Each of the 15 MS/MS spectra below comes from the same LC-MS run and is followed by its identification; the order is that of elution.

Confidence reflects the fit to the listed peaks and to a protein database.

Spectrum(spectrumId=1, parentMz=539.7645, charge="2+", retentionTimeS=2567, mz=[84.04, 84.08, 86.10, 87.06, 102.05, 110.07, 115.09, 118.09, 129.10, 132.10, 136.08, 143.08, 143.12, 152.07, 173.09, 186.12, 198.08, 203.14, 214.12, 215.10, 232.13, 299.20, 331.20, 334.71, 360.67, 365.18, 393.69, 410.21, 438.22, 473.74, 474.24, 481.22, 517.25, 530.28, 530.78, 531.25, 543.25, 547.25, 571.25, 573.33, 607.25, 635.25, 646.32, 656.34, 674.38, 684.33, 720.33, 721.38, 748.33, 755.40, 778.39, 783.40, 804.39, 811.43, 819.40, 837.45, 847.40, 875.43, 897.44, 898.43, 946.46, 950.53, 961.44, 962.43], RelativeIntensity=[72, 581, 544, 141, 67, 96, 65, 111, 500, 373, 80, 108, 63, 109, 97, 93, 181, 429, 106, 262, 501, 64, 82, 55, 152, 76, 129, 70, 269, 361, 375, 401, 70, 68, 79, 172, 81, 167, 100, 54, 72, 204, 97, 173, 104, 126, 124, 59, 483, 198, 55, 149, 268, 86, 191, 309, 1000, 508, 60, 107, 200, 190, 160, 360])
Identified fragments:
- y1, 118.09
- y2, 232.13
- y3, 331.20
- b5, 635.25
- b6, 748.33
- b7, 847.40
- b8, 961.44
- b8++, 481.22
- y2-H2O, 214.12
- y2-NH3, 215.10
- b5-CH4SO, 571.25
- b6-CH4SO, 684.33
- b7-CH4SO, 783.40
- b8-CH4SO, 897.44
- a5, 607.25
- a6, 720.33
- a7, 819.40
- precursor-NH3++, 531.25
- immonium E-H2O, 84.04
- immonium L/I, 86.10
- immonium N, 87.06
- immonium E, 102.05
Proposed sequence: SM(+15.99)DRELVNV (confidence 99%)
Neutral mass: 1077.514 Da
Likely also present: KLYTGLREV (2+), giving y5 573.33, y6 674.38, y7 837.45, y8 950.53

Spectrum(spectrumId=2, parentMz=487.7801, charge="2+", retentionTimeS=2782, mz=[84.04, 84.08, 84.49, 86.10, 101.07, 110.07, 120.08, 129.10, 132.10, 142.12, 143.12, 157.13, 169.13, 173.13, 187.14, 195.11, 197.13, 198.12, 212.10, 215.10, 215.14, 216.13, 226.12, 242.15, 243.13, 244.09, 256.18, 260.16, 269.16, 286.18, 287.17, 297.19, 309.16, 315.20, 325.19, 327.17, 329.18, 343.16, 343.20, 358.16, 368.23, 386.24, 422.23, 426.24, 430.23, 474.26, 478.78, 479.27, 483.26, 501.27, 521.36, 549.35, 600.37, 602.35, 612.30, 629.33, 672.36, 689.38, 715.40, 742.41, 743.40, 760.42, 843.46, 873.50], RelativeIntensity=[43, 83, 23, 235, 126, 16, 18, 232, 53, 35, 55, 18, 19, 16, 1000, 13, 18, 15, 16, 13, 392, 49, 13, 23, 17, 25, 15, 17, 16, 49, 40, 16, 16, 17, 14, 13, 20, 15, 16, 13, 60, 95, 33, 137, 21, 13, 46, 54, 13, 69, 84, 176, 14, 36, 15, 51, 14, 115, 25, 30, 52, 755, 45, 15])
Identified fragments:
- y1, 132.10
- y2, 260.16
- y4, 474.26
- y5, 602.35
- y6, 689.38
- y7, 760.42
- y8, 873.50
- b2, 215.14
- b3, 286.18
- b6, 600.37
- b7, 715.40
- b8, 843.46
- b8++, 422.23
- y2-NH3, 243.13
- y3-NH3, 358.16
- y6-NH3, 672.36
- y7-H2O, 742.41
- y7-NH3, 743.40
- b2-H2O, 197.13
- b5-H2O++, 242.15
- a2, 187.14
- precursor-H2O++, 478.78
- precursor-NH3++, 479.27
- SK-H2O internal, 198.12
- VD internal, 215.10
- SK internal, 216.13
- DQ internal, 244.09
- ASK-H2O internal, 269.16
- ASK internal, 287.17
- SKV-H2O internal, 297.19
- SKV internal, 315.20
- VDQ internal, 343.16
- KVD internal, 343.20
- ASKV internal, 386.24
- SKVD internal, 430.23
- immonium Q-NH3, 84.04
- immonium K-NH3, 84.08
- immonium L/I, 86.10
- immonium Q, 101.07
Proposed sequence: TLASKVDQL (confidence 99%)
Neutral mass: 973.546 Da

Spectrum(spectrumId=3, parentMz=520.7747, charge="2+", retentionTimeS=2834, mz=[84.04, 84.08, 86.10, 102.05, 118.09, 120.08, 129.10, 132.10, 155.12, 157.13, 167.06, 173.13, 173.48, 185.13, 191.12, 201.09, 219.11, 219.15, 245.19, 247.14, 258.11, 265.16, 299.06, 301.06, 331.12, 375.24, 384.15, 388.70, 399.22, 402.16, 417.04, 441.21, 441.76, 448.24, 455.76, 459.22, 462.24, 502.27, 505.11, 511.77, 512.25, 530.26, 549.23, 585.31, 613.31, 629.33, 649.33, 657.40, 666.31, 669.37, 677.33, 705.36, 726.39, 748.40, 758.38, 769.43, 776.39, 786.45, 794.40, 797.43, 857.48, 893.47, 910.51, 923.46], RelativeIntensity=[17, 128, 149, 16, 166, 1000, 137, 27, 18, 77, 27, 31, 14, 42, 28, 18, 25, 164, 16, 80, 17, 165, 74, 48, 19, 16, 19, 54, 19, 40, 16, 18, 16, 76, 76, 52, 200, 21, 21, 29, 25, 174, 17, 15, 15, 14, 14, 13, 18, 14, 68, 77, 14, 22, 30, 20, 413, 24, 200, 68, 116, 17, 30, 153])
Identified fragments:
- y1, 118.09
- y2, 265.16
- y7, 666.31
- y8, 794.40
- y9, 893.47
- b2, 247.14
- b3, 375.24
- b7, 705.36
- b8, 776.39
- b8++, 388.70
- b9, 923.46
- b9++, 462.24
- b5-NH3, 502.27
- b8-H2O, 758.38
- a2, 219.15
- a8, 748.40
- precursor-H2O++, 511.77
- AF-CO internal, 191.12
- EA internal, 201.09
- AF internal, 219.11
- GEA internal, 258.11
- SGGE internal, 331.12
- immonium E-H2O, 84.04
- immonium K-NH3, 84.08
- immonium E, 102.05
- immonium F, 120.08
Proposed sequence: FVKSGGEAFV (confidence 99%)
Neutral mass: 1039.535 Da
Likely also present: ALAERQQLI (2+), giving y1 132.10, b2 185.13, y2 245.19, y5 657.40, b6 669.37, y6 786.45, b7 797.43, y7 857.48, b8 910.51

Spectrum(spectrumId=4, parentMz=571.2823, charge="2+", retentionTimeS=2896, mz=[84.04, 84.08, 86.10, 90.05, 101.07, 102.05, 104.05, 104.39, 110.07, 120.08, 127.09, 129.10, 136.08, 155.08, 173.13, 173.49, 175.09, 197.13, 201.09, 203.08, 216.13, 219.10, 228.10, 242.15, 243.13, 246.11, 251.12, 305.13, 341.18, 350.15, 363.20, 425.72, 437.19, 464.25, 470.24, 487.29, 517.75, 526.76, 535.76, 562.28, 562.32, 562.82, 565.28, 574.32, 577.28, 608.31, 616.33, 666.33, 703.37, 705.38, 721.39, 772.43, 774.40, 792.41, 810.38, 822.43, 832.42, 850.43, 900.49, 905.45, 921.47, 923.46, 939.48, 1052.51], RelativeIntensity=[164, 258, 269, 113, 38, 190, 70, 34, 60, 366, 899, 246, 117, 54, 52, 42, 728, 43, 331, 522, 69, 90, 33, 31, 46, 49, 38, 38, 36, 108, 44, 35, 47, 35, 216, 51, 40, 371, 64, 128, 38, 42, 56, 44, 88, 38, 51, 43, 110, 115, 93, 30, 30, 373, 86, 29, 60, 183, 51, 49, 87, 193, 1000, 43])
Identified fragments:
- y1, 90.05
- y2, 219.10
- y6, 577.28
- y7, 705.38
- y8, 792.41
- y9, 939.48
- y9++, 470.24
- y10++, 535.76
- b2, 203.08
- b3, 350.15
- b4, 437.19
- b5, 565.28
- b6, 666.33
- b8, 810.38
- b9, 923.46
- b10, 1052.51
- b10++, 526.76
- y2-H2O, 201.09
- y8-H2O, 774.40
- y9-H2O, 921.47
- b9-H2O, 905.45
- b10-H2O++, 517.75
- a2, 175.09
- precursor-H2O++, 562.28
- SK internal, 216.13
- TGS-H2O internal, 228.10
- LE internal, 243.13
- TGS internal, 246.11
- FSK internal, 363.20
- FSKT internal, 464.25
- immonium E-H2O, 84.04
- immonium K-NH3, 84.08
- immonium L/I, 86.10
- immonium E, 102.05
- immonium M, 104.05
- immonium F, 120.08
Proposed sequence: AMFSKTGSLEA (confidence 99%)
Neutral mass: 1140.550 Da

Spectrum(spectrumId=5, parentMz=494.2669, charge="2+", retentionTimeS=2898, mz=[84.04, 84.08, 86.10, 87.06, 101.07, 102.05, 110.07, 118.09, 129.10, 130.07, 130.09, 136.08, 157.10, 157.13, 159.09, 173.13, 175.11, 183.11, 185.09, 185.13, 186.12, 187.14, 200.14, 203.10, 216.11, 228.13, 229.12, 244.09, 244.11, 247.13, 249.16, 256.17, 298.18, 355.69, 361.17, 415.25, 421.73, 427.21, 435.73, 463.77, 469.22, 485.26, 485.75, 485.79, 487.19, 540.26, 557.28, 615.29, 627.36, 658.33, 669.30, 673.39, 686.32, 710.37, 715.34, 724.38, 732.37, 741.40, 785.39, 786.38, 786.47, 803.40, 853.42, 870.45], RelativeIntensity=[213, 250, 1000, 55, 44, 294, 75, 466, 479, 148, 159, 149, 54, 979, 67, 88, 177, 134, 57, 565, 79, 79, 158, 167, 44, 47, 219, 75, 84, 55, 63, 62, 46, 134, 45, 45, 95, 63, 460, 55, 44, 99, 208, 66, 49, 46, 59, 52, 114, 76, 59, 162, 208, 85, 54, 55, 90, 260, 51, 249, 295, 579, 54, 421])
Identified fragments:
- y1, 118.09
- y2, 247.13
- y3, 361.17
- y6, 732.37
- y7, 803.40
- b2, 185.13
- b3, 256.17
- b6, 627.36
- b7, 741.40
- b8, 870.45
- b8++, 435.73
- y2-H2O, 229.12
- y6-NH3, 715.34
- y7-H2O, 785.39
- y7-NH3, 786.38
- b7-NH3, 724.38
- b8-NH3, 853.42
- b8-NH3++, 427.21
- a2, 157.13
- precursor-H2O++, 485.26
- precursor-NH3++, 485.75
- KG internal, 186.12
- AK internal, 200.14
- GW-CO internal, 216.11
- NE internal, 244.09
- GW internal, 244.11
- GWNE internal, 487.19
- immonium E-H2O, 84.04
- immonium K-NH3, 84.08
- immonium L/I, 86.10
- immonium N, 87.06
- immonium E, 102.05
- immonium W, 159.09
Proposed sequence: ALAKGWNEV (confidence 99%)
Neutral mass: 986.519 Da

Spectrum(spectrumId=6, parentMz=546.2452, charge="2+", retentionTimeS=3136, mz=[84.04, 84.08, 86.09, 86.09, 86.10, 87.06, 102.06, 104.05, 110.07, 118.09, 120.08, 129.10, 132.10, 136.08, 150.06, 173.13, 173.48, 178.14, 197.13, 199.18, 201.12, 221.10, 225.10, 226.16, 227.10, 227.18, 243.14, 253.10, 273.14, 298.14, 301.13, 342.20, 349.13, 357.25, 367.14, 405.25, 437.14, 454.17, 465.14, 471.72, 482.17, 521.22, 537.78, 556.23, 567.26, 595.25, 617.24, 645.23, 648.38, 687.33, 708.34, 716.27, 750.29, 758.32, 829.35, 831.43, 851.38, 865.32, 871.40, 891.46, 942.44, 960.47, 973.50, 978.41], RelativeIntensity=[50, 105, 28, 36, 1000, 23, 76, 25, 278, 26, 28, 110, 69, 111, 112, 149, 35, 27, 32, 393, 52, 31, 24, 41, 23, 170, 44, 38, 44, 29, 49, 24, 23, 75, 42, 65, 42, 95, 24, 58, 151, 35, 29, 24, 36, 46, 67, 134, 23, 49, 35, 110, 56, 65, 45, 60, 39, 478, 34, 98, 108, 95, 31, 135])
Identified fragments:
- y1, 150.06
- y2, 221.10
- y4, 521.22
- y6, 750.29
- y7, 865.32
- y8, 978.41
- b2, 227.18
- b3, 342.20
- b6, 708.34
- b7, 871.40
- b8, 942.44
- b8++, 471.72
- y6-NH3++, 367.14
- a2, 199.18
- DH-CO internal, 225.10
- DH internal, 253.10
- HY-CO internal, 273.14
- HY internal, 301.13
- DNDH internal, 482.17
- immonium L/I, 86.10
- immonium N, 87.06
- immonium M, 104.05
- immonium H, 110.07
- immonium Y, 136.08
Proposed sequence: LLDNDHYAM (confidence 99%)
Neutral mass: 1090.476 Da

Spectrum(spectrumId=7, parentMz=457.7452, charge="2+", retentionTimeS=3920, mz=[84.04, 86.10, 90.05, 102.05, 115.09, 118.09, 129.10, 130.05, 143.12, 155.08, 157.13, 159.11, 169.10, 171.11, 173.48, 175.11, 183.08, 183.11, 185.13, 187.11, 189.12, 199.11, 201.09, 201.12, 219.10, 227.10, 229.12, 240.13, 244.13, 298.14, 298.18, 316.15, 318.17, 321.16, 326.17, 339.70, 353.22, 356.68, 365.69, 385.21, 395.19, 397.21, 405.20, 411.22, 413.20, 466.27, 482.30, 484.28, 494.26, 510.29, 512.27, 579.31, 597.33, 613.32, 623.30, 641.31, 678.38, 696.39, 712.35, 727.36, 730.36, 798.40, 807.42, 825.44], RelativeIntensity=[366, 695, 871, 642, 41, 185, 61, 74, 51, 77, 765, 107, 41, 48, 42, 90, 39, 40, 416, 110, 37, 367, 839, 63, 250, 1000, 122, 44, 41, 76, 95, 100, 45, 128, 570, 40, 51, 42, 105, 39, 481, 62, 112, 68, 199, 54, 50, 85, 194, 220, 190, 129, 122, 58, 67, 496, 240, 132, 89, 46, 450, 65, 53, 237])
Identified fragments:
- y1, 90.05
- y2, 219.10
- y3, 318.17
- y4, 405.20
- y7, 730.36
- b2, 185.13
- b4, 411.22
- b5, 510.29
- b6, 597.33
- b7, 696.39
- b8, 825.44
- y2-H2O, 201.09
- y7-H2O, 712.35
- b6-H2O, 579.31
- b7-H2O, 678.38
- b8-H2O, 807.42
- a2, 157.13
- a5, 482.30
- VS-CO internal, 159.11
- VS-H2O internal, 169.10
- VS internal, 187.11
- PE-CO internal, 199.11
- EV-CO internal, 201.12
- PE internal, 227.10
- EV internal, 229.12
- EVS-H2O internal, 298.14
- EVS internal, 316.15
- PEV internal, 326.17
- PEVS internal, 413.20
- PEVSV internal, 512.27
- PEVSVE internal, 641.31
- immonium E-H2O, 84.04
- immonium L/I, 86.10
- immonium E, 102.05
Proposed sequence: ALPEVSVEA (confidence 99%)
Neutral mass: 913.476 Da

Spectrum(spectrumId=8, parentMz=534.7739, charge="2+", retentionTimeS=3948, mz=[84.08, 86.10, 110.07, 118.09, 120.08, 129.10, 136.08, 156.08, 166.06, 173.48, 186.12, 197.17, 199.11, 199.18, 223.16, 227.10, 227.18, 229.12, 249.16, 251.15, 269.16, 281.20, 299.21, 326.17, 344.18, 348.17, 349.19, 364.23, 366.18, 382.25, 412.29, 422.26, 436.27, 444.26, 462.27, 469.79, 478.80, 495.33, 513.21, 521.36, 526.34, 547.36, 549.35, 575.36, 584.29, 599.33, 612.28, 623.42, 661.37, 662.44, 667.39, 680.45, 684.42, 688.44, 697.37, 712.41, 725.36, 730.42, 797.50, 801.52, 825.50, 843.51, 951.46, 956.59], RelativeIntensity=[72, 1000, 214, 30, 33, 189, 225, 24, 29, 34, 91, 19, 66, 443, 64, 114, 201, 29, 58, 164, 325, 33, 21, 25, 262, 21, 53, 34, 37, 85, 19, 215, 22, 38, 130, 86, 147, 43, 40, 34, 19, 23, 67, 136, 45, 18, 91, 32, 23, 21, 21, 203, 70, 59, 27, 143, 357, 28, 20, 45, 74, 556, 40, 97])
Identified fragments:
- y1, 118.09
- y3, 344.18
- b2, 251.15
- b3, 366.18
- b4, 513.21
- b5, 612.28
- b6, 725.36
- b8, 951.46
- y2-H2O, 229.12
- y3-H2O, 326.17
- b3-H2O, 348.17
- b6-CH4SO, 661.37
- a2, 223.16
- a5, 584.29
- a6, 697.37
- immonium L/I, 86.10
- immonium H, 110.07
Proposed sequence: HLDM(+15.99)VLPEV (confidence 99%)
Neutral mass: 1067.533 Da
Likely also present: ILYGKIIHL (2+), giving b2 227.18, y2 269.16, y3 382.25, y4 495.33, b5 575.36, y5 623.42, y6 680.45, b6 688.44, b7 801.52, y7 843.51, y8 956.59

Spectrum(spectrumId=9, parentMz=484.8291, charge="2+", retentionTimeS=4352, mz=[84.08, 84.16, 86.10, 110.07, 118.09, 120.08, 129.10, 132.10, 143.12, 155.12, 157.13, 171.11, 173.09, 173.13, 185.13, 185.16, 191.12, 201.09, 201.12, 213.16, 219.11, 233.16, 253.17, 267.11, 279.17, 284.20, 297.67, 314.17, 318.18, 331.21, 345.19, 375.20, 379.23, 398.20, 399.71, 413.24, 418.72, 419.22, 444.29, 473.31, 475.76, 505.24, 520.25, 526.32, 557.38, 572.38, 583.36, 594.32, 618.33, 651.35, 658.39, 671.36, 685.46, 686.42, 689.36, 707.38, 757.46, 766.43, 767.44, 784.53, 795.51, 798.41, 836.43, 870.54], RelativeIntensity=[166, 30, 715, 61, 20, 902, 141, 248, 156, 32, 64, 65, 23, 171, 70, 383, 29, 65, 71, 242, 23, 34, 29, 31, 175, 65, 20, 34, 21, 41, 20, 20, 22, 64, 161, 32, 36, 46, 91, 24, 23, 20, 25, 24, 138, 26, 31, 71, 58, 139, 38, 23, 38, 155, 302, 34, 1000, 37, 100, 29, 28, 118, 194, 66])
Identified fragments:
- y1, 118.09
- y4, 473.31
- y5, 572.38
- y6, 685.46
- y7, 784.53
- b2, 185.13
- b3, 284.20
- a2, 157.13
- immonium K-NH3, 84.08
- immonium L/I, 86.10
Proposed sequence: ALVLVLNKV (confidence 90%)
Neutral mass: 967.644 Da
Likely also present: KMASSLAFL (2+), giving y1 132.10, y2 279.17, b5 505.24, b6 618.33, b7 689.36, b8 836.43

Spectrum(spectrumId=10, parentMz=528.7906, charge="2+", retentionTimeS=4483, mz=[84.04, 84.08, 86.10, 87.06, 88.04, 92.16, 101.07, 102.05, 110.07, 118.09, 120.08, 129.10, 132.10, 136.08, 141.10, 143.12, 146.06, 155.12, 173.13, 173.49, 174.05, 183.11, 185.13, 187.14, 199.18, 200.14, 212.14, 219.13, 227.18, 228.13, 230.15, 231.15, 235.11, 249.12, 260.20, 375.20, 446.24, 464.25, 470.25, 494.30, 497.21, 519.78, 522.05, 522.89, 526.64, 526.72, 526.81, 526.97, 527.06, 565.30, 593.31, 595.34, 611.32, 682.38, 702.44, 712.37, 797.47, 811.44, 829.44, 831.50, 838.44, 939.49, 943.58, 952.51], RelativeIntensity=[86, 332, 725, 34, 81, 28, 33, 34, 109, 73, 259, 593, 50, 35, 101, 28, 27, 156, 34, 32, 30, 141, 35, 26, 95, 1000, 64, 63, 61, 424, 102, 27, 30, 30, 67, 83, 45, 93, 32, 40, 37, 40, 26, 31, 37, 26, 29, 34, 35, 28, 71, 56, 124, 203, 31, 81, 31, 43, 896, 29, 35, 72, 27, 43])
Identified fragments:
- y1, 118.09
- y2, 219.13
- y4, 494.30
- y5, 595.34
- y6, 682.38
- y7, 829.44
- b2, 228.13
- b3, 375.20
- b7, 838.44
- b8, 939.49
- b8++, 470.25
- y7-H2O, 811.44
- a1, 87.06
- a2, 200.14
- precursor-H2O++, 519.78
- TK-H2O internal, 212.14
- TK internal, 230.15
- FS internal, 235.11
- FT internal, 249.12
- FSTK internal, 464.25
- immonium K-NH3, 84.08
- immonium L/I, 86.10
- immonium F, 120.08
Proposed sequence: NIFSTKFTV (confidence 99%)
Neutral mass: 1055.567 Da

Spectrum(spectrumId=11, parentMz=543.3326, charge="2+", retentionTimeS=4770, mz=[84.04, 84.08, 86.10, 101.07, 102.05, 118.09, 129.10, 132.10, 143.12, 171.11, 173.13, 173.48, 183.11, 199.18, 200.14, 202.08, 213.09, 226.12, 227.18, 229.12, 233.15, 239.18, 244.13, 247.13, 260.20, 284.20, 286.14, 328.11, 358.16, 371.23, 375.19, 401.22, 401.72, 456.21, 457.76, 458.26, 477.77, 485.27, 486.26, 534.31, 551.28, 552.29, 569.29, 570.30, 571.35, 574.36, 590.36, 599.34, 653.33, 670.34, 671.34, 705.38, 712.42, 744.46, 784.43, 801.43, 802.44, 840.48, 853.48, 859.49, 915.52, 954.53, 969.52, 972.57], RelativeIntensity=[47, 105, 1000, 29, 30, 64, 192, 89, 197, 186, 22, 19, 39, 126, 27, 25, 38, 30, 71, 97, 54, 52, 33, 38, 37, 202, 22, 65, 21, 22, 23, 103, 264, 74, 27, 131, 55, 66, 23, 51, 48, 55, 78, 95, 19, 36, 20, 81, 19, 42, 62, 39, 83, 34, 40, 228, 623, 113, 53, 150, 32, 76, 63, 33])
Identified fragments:
- y1, 132.10
- y2, 260.20
- y5, 574.36
- y7, 744.46
- y8, 859.49
- y9, 972.57
- b2, 227.18
- b6, 599.34
- a2, 199.18
- a6, 571.35
- LDG internal, 286.14
- immonium K-NH3, 84.08
- immonium L/I, 86.10
Proposed sequence: ILDGISNIKL (confidence 99%)
Neutral mass: 1084.651 Da

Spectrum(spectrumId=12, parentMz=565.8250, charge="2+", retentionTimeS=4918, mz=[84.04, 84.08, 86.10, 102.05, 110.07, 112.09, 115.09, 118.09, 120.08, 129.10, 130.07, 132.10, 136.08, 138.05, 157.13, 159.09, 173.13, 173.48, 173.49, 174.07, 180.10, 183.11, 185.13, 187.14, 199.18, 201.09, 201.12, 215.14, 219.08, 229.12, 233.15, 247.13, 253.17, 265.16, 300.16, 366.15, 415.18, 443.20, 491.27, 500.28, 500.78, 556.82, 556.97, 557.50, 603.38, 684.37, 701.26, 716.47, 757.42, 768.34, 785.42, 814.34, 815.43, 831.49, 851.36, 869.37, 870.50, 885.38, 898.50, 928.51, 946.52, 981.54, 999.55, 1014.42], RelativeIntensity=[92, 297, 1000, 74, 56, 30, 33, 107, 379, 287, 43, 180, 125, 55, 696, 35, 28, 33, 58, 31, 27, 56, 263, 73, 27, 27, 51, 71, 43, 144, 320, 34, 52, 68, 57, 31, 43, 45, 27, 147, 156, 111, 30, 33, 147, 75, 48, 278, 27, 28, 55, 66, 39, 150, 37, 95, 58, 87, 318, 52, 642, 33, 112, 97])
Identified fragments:
- y1, 132.10
- y2, 233.15
- y5, 603.38
- y6, 716.47
- y7, 831.49
- y8, 946.52
- b2, 185.13
- b3, 300.16
- b4, 415.18
- b6, 684.37
- b7, 785.42
- b8, 898.50
- b9, 999.55
- b9++, 500.28
- y2-H2O, 215.14
- y8-H2O, 928.51
- b9-H2O, 981.54
- b9-H2O++, 491.27
- a2, 157.13
- a7, 757.42
- a8, 870.50
- precursor-H2O++, 556.82
- LD-CO internal, 201.12
- LD internal, 229.12
- immonium L/I, 86.10
- immonium R-NH3, 112.09
- b9++ iso1, 500.78
Proposed sequence: ALDDLRTLTL (confidence 99%)
Neutral mass: 1129.635 Da
Likely also present: AM(+15.99)FYGDLAEV (2+), giving y1 118.09, b2 219.08, y2 247.13, b3 366.15, b6 701.26, b7 814.34, b8 885.38, b9 1014.42

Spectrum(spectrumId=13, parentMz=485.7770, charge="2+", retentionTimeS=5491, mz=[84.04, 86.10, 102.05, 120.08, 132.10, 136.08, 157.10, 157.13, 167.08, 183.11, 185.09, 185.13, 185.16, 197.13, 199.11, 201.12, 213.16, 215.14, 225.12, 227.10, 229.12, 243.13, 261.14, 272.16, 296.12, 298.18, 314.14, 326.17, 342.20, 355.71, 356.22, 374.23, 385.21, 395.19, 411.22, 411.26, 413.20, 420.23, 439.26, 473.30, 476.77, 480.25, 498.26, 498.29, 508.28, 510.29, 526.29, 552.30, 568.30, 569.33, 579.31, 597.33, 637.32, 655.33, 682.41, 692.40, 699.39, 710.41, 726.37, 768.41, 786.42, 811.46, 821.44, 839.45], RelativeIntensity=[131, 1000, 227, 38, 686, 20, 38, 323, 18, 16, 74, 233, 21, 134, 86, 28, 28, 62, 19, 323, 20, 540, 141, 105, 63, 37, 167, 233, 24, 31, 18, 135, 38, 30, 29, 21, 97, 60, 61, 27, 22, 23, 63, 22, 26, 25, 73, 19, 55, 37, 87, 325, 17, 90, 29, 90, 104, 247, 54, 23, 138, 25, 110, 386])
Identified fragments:
- y1, 132.10
- y2, 261.14
- y3, 374.23
- y4, 473.30
- y6, 699.39
- y7, 786.42
- b2, 185.13
- b3, 272.16
- b5, 498.26
- b6, 597.33
- b7, 710.41
- b8, 839.45
- y2-H2O, 243.13
- y3-H2O, 356.22
- y7-H2O, 768.41
- b5-H2O, 480.25
- b6-H2O, 579.31
- b7-H2O, 692.40
- b8-H2O, 821.44
- a2, 157.13
- a6, 569.33
- a7, 682.41
- a8, 811.46
- precursor-H2O++, 476.77
- SP-CO internal, 157.10
- SP-H2O internal, 167.08
- LS-H2O internal, 183.11
- SP internal, 185.09
- VL-CO internal, 185.16
- PE-CO internal, 199.11
- LS internal, 201.12
- VL internal, 213.16
- PE internal, 227.10
- EV internal, 229.12
- SPE-H2O internal, 296.12
- LSP internal, 298.18
- SPE internal, 314.14
- PEV internal, 326.17
- EVL internal, 342.20
- SPEV internal, 413.20
- PEVL internal, 439.26
- PEVLE internal, 568.30
- immonium E-H2O, 84.04
- immonium L/I, 86.10
- immonium E, 102.05
Proposed sequence: ALSPEVLEL (confidence 99%)
Neutral mass: 969.539 Da

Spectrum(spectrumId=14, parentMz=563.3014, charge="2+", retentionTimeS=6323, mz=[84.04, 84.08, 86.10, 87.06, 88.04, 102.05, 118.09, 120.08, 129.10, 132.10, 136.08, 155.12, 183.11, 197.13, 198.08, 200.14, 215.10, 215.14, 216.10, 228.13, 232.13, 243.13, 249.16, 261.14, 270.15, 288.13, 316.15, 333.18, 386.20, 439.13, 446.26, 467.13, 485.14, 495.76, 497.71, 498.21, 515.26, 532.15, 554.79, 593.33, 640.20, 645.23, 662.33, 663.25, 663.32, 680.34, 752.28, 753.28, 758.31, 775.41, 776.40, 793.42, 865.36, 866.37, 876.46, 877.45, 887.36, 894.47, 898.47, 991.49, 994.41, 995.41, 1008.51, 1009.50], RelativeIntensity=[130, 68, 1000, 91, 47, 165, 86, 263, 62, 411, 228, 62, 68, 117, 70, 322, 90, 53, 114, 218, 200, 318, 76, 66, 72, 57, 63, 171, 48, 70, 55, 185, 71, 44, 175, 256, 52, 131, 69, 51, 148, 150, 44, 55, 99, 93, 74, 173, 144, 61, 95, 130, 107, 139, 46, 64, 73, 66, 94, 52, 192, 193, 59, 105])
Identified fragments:
- y1, 118.09
- y2, 232.13
- y3, 333.18
- y4, 446.26
- y5, 593.33
- y8, 898.47
- b2, 228.13
- b4, 386.20
- b6, 680.34
- b7, 793.42
- b8, 894.47
- b9, 1008.51
- y2-NH3, 215.10
- y3-NH3, 316.15
- b5-H2O, 515.26
- b6-H2O, 662.33
- b6-NH3, 663.32
- b7-H2O, 775.41
- b7-NH3, 776.40
- b8-H2O, 876.46
- b8-NH3, 877.45
- b9-NH3, 991.49
- a1, 87.06
- a2, 200.14
- precursor-NH3++, 554.79
- IT-H2O internal, 197.13
- IT internal, 215.14
- TN internal, 216.10
- immonium L/I, 86.10
- immonium F, 120.08
Proposed sequence: NLGTFFITNV (confidence 99%)
Neutral mass: 1124.588 Da

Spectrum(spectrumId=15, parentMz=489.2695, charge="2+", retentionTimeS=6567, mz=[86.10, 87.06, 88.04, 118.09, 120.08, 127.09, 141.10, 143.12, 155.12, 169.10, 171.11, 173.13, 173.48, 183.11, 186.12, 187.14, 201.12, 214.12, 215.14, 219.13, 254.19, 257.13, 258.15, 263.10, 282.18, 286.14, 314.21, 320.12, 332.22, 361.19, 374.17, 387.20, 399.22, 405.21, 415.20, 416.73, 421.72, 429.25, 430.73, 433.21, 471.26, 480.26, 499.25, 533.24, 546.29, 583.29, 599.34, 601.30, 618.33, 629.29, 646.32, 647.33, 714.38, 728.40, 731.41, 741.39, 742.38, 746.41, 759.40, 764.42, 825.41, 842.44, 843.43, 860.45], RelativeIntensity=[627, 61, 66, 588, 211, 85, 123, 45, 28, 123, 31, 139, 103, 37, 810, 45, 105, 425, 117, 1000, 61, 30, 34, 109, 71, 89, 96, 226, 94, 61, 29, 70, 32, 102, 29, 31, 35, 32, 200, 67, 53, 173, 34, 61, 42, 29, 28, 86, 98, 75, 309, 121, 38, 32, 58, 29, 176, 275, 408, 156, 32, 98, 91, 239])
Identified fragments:
- y1, 118.09
- y2, 219.13
- y3, 332.22
- y7, 764.42
- b2, 214.12
- b3, 361.19
- b5, 533.24
- b6, 646.32
- b7, 759.40
- b8, 860.45
- y2-H2O, 201.12
- y3-H2O, 314.21
- y6-H2O, 599.34
- y7-H2O, 746.41
- b6-NH3, 629.29
- b7-H2O, 741.39
- b7-NH3, 742.38
- b8-H2O, 842.44
- b8-NH3, 843.43
- a1, 87.06
- a2, 186.12
- a6, 618.33
- a7, 731.41
- precursor-H2O++, 480.26
- GL-CO internal, 143.12
- GL internal, 171.11
- LT-CO internal, 187.14
- LT internal, 215.14
- FD internal, 263.10
- DGL internal, 286.14
- FDG internal, 320.12
- DGLL internal, 399.22
- FDGL internal, 433.21
- immonium L/I, 86.10
- immonium D, 88.04
- immonium F, 120.08
Proposed sequence: NVFDGLLTV (confidence 99%)
Neutral mass: 976.524 Da

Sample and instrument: The sample was taken from Homo sapiens. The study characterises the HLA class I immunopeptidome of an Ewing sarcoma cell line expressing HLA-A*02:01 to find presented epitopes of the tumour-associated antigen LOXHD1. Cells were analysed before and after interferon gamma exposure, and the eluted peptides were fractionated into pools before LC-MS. Recorded for this sample: run type: fraction series; strain: SK-N-MC expressing HLA-A*02:01; material: cells; health: Ewing sarcoma; treatment: interferon gamma; dose: 100 IU/mL; time: 24 h; extract: HLA class I peptides (bb7.2 immunoprecipitation); fraction: 7. The samples were not digested with a protease. The fragmentation method was HCD, and the measurements were made on Orbitrap Fusion.